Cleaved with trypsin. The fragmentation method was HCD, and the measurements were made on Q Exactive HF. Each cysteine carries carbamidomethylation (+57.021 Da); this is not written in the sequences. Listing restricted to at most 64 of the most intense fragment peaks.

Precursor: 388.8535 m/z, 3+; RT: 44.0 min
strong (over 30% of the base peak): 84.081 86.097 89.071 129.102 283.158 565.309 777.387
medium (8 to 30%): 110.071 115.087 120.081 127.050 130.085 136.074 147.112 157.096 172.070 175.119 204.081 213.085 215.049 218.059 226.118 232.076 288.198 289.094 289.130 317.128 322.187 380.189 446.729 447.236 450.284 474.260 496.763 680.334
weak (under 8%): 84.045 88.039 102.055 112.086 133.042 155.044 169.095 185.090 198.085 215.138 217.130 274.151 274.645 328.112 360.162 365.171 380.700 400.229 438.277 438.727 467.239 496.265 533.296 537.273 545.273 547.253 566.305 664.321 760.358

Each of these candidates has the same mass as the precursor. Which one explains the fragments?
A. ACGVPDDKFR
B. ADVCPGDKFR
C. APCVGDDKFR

Select A (ACGVPDDKFR). b and y ions with a match: 12 for A, 6 for B and 8 for C.

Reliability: confident
Explained peaks:
777.387 → y6
283.158 → y4++
565.309 → y4
84.081 → K-NH3 immonium
175.119 → y1
680.334 → y5
322.187 → y2
317.128 → int(CGV)
450.284 → y3
232.076 → b2
120.081 → F immonium
204.081 → a2
289.094 → b3
380.189 → y6-H2O++
217.130 → y3-NH3++
133.042 → C(cam) immonium
365.171 → y9+++
88.039 → D immonium
438.727 → y7++
547.253 → y9++
467.239 → y8++
328.112 → int(PDD)
274.645 → y4-NH3++
760.358 → y6-NH3
112.086 → R-NH3 immonium
274.151 → y4-H2O++